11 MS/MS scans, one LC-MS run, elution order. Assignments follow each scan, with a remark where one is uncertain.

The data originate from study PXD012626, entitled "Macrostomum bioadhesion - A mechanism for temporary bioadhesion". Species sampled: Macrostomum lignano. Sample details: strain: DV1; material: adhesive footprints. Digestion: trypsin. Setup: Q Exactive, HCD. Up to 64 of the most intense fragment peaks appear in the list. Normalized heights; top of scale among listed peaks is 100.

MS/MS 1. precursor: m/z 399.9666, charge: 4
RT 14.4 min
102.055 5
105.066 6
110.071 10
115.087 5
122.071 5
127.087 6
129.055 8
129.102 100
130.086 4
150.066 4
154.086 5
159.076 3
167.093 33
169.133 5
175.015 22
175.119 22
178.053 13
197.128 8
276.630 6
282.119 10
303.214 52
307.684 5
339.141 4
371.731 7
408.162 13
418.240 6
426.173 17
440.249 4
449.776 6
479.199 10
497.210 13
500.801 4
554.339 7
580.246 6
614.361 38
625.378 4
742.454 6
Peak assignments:
mz,ion
175.119,y1 +R
303.214,y2 +K
418.240,y3 +D
614.361,y5 +PV
307.684,y5++
742.454,y6 +K
371.731,y6++
449.776,y8++ +GV
282.119,b2 +(cam)-HS
339.141,b3 +G
426.173,b4 +S
497.210,b5 +A
408.162,b4-H2O
479.199,b5-H2O
580.246,b6-H2O
167.093,a1
159.076,internal SA
169.133,internal PV-CO
197.128,internal PV
440.249,internal KPVD
110.071,imm(H)
Potential peptides:
1. (cam)-HSGSATTGVKPVDKR	40%
2. H(cam)SGSATTGVKPVDKR	30%

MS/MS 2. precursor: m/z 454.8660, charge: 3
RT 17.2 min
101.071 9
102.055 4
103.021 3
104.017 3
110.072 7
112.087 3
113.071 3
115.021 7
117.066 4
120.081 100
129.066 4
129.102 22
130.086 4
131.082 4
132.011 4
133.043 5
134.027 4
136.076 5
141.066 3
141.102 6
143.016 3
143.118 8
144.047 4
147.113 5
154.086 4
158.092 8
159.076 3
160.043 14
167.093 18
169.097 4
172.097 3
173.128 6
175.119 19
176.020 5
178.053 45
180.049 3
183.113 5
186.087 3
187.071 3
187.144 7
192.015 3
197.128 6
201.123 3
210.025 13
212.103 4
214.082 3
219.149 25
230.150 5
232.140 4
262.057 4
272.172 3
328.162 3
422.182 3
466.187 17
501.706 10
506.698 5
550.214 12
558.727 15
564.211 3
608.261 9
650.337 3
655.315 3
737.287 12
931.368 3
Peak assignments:
mz,ion
175.119,y1 +R
422.182,y3 +C(cam)S
737.287,y6 +GEE
931.368,y7 +H(cam)
466.187,y7++
501.706,y8++ +A
558.727,y9++ +N
608.261,y10++ +V
158.092,y1-NH3
550.214,y9-NH3++
219.149,a2
159.076,internal GE-CO
186.087,internal NA
187.071,internal GE
102.055,imm(E)
110.072,imm(H)
112.087,imm(R-NH3)
120.081,imm(F)
133.043,imm(C(cam))
Potential peptides:
1. FVNAH(cam)GEEC(cam)SR	75%

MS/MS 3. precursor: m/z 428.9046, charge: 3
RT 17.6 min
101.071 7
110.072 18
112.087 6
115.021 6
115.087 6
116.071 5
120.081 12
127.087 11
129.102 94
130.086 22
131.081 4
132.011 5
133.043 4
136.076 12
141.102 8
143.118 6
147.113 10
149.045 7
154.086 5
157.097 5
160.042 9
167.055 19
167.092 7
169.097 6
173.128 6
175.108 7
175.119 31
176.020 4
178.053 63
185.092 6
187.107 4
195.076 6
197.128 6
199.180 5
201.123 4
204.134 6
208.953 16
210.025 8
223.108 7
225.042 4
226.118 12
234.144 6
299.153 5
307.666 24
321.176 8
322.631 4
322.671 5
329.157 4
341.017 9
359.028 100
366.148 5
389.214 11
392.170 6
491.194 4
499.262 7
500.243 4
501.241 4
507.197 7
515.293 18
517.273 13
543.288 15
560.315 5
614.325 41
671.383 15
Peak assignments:
mz,ion
175.119,y1 +R
389.214,y3 +VD
517.273,y4 +Q
614.325,y5 +P
307.666,y5++
329.157,b2 +(cam)-RD
543.288,b4 +TI
671.383,b5 +K
499.262,y4-H2O
500.243,y4-NH3
299.153,y5-NH3++
515.293,a4
101.071,imm(Q)
112.087,imm(R-NH3)
Potential peptides:
1. (cam)-RDTIKPQVDR	55%
2. RD(cam)TIKPQVDR	15%

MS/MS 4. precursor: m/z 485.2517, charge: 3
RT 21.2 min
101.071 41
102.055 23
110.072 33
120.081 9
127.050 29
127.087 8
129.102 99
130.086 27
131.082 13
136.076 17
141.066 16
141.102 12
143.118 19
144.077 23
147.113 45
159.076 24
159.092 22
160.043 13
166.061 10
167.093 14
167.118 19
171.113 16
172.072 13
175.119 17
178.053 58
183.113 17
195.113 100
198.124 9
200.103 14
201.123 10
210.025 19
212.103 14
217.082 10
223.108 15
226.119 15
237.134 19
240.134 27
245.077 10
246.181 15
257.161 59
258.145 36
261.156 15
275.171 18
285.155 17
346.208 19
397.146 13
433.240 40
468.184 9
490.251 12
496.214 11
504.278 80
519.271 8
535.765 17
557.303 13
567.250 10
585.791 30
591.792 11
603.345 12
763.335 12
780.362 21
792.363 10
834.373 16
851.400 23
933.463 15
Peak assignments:
mz,ion
147.113,y1 +K
275.171,y2 +Q
346.208,y3 +A
433.240,y4 +S
504.278,y5 +A
603.345,y6 +V
933.463,y10
535.765,y11++ +H
172.072,b1 +(cam)-N
285.155,b2 +I
780.362,b7
851.400,b8 +A
129.102,y1-H2O
130.086,y1-NH3
258.145,y2-NH3
763.335,b7-NH3
834.373,b8-NH3
144.077,a1
257.161,a2
397.146,internal HGSD
101.071,imm(Q)
110.072,imm(H)
Potential peptides:
1. (cam)-NIVHGSDAVASAQK	85%
Mods: carbamidomethylation on the N-terminus | Monoisotopic mass: 1452.7321 Da

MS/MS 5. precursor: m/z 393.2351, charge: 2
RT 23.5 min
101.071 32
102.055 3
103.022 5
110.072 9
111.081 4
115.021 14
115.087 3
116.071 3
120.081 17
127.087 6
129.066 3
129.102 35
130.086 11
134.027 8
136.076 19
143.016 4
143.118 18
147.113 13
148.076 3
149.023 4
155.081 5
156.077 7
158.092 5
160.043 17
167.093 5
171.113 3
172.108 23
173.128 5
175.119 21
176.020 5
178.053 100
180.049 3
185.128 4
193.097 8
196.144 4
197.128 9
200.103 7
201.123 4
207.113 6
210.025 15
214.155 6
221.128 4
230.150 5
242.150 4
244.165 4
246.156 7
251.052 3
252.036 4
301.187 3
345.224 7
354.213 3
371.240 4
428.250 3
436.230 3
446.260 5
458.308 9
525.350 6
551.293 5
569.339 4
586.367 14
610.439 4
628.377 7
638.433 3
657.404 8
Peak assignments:
mz,ion
175.119,y1 +R
345.224,y3 +GI
458.308,y4 +L
586.367,y5 +Q
657.404,y6 +A
129.066,b1 +(cam)-A
200.103,b2 +A
158.092,y1-NH3
569.339,y5-NH3
101.071,a1
172.108,a2
Potential peptides:
1. (cam)-AAQLGIR	85%
Mods: carbamidomethylation on the N-terminus | Monoisotopic mass: 784.4555 Da

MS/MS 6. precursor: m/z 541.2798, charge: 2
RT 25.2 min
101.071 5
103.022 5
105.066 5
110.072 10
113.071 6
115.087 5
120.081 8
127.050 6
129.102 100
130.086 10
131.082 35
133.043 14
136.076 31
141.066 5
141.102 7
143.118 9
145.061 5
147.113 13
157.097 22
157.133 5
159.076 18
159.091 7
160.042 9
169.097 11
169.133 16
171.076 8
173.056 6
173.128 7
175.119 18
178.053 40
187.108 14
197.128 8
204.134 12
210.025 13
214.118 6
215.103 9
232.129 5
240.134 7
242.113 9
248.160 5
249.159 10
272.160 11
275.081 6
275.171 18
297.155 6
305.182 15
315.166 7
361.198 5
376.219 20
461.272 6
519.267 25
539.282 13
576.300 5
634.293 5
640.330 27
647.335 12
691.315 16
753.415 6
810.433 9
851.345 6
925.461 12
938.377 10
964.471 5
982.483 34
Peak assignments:
mz,ion
147.113,y1 +K
248.160,y2 +T
305.182,y3 +G
376.219,y4 +A
539.282,y5 +Y
640.330,y6 +T
753.415,y7 +L
810.433,y8 +G
925.461,y9 +N(deam)
982.483,y10 +G
157.097,b2 +VG
130.086,y1-NH3
964.471,y10-H2O
129.102,a2
272.160,internal GLT
136.076,imm(Y)
Potential peptides:
1. VGN(deam)GLTYAGTK	99%
Mods: deamidation on N3 | Monoisotopic mass: 1080.5451 Da

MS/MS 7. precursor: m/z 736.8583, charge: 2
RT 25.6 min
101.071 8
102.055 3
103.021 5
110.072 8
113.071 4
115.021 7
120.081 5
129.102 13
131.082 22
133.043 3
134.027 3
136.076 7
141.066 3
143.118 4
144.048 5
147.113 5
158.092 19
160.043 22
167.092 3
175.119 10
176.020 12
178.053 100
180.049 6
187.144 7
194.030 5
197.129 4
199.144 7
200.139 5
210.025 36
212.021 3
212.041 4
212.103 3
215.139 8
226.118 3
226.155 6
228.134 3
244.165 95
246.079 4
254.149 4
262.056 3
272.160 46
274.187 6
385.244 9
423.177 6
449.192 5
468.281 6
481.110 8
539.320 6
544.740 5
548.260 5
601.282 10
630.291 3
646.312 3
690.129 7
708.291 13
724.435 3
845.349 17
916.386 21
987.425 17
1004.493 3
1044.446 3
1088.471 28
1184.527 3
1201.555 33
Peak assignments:
mz,ion
175.119,y1 +R
449.192,y3 +C(cam)N
548.260,y4 +V
708.291,y5 +C(cam)
845.349,y6 +H
423.177,y6++
916.386,y7 +A
987.425,y8 +A
1088.471,y9 +T
544.740,y9++
1201.555,y10 +L
601.282,y10++
272.160,b2 +(cam)-TI
385.244,b3 +L
158.092,y1-NH3
1184.527,y10-NH3
254.149,b2-H2O
468.281,b4-H2O
539.320,b5-H2O
131.082,a1
244.165,a2
187.144,internal LT-CO
197.129,internal LT-H2O
215.139,internal LT
110.072,imm(H)
133.043,imm(C(cam))
Potential peptides:
1. (cam)-TILTAAHC(cam)VC(cam)NR	60%

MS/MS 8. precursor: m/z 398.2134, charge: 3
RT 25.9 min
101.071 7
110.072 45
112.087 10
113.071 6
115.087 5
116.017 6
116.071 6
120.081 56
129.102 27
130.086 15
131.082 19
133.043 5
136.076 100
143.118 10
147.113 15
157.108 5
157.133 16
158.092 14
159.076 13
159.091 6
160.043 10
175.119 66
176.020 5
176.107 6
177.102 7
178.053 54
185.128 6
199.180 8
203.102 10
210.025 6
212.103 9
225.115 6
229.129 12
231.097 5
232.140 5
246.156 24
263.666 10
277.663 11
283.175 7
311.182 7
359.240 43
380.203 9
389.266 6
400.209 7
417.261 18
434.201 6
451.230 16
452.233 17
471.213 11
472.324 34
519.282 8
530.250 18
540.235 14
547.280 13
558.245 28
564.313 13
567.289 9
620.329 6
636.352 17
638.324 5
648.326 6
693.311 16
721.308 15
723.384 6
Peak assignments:
mz,ion
175.119,y1 +R
246.156,y2 +A
359.240,y3 +I
472.324,y4 +L
311.182,b2 +(cam)-RP
471.213,b3 +C(cam)
558.245,b4 +S
721.308,b5 +Y
157.108,y1-H2O
158.092,y1-NH3
229.129,y2-NH3
540.235,b4-H2O
530.250,a4
693.311,a5
112.087,imm(R-NH3)
133.043,imm(C(cam))
136.076,imm(Y)
Potential peptides:
1. (cam)-RPC(cam)SYLIAR	65%

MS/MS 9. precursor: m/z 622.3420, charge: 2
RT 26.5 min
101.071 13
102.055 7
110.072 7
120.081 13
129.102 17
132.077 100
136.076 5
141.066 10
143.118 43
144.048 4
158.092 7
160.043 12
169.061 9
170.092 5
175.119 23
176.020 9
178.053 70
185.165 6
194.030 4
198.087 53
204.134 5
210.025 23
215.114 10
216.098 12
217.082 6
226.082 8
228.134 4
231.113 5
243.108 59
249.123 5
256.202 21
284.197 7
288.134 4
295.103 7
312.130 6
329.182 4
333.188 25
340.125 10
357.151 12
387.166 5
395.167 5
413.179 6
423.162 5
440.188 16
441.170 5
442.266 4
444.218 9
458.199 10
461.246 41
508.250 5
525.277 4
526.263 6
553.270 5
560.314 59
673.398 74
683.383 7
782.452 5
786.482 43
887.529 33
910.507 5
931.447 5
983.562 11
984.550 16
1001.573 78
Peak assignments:
mz,ion
175.119,y1 +R
333.188,y3 +GT
461.246,y4 +Q
560.314,y5 +V
673.398,y6 +L
786.482,y7 +L
887.529,y8 +T
1001.573,y9 +N
243.108,b2 +(cam)-GQ
357.151,b3 +N
458.199,b4 +T
158.092,y1-NH3
444.218,y4-NH3
983.562,y9-H2O
984.550,y9-NH3
226.082,b2-NH3
340.125,b3-NH3
440.188,b4-H2O
441.170,b4-NH3
553.270,b5-H2O
215.114,a2
198.087,internal NT-H2O
216.098,internal NT
228.134,internal VQ
329.182,internal NTL
442.266,internal NTLL
101.071,imm(Q)
Potential peptides:
1. (cam)-GQNTLLVQGTR	60%

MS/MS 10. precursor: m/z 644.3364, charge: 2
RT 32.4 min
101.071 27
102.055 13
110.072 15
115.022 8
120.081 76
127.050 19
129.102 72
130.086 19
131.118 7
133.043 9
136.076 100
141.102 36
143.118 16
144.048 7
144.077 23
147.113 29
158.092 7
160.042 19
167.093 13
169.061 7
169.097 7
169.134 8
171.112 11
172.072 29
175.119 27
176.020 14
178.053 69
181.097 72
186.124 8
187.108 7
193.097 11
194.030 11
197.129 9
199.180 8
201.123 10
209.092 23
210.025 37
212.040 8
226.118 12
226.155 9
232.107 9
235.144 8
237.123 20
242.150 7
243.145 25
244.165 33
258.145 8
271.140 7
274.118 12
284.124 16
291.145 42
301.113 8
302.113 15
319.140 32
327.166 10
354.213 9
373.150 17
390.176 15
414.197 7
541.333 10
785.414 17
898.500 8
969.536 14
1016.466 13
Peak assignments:
mz,ion
147.113,y1 +K
244.165,y2 +P
785.414,y7
898.500,y8 +I
969.536,y9 +A
172.072,b1 +(cam)-N
319.140,b2 +F
390.176,b3 +A
129.102,y1-H2O
130.086,y1-NH3
226.155,y2-H2O
354.213,y3-H2O
302.113,b2-NH3
373.150,b3-NH3
144.077,a1
291.145,a2
242.150,internal AIG
301.113,internal GQD
414.197,internal IGQD
101.071,imm(Q)
120.081,imm(F)
Potential peptides:
1. (cam)-NFAIGQDIQPK	70%

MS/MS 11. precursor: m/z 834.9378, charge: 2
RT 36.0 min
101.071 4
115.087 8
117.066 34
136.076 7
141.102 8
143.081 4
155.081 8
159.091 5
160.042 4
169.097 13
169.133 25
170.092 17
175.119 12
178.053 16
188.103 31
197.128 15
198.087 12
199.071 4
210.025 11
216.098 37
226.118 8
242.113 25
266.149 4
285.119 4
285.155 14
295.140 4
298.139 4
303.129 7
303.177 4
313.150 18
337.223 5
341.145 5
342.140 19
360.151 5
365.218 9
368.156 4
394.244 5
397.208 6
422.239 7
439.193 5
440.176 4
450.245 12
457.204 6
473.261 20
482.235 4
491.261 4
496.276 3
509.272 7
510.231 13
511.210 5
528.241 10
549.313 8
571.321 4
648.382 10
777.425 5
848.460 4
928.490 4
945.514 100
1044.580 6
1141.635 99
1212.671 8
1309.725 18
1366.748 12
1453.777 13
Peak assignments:
mz,ion
175.119,y1 +R
303.177,y2 +Q
450.245,y3 +F
549.313,y4 +V
648.382,y5 +V
777.425,y6 +E
848.460,y7 +A
945.514,y8 +P
473.261,y8++
1044.580,y9 +V
1141.635,y10 +P
571.321,y10++
1212.671,y11 +A
1309.725,y12 +P
1366.748,y13 +G
1453.777,y14 +S
216.098,b2 +(cam)-SA
303.129,b3 +S
360.151,b4 +G
457.204,b5 +P
528.241,b6 +A
928.490,y8-NH3
198.087,b2-H2O
285.119,b3-H2O
342.140,b4-H2O
439.193,b5-H2O
510.231,b6-H2O
117.066,a1
188.103,a2
141.102,internal PA-CO
155.081,internal GP
169.097,internal PA
169.133,internal PV-CO
197.128,internal PV
226.118,internal GPA
242.113,internal SGP
266.149,internal PAP
298.139,internal PAE
313.150,internal ASGP
365.218,internal PAPV
397.208,internal VPAE
496.276,internal PAEVV
101.071,imm(Q)
Potential peptides:
1. (cam)-SASGPAPVPAEVVFQR	60%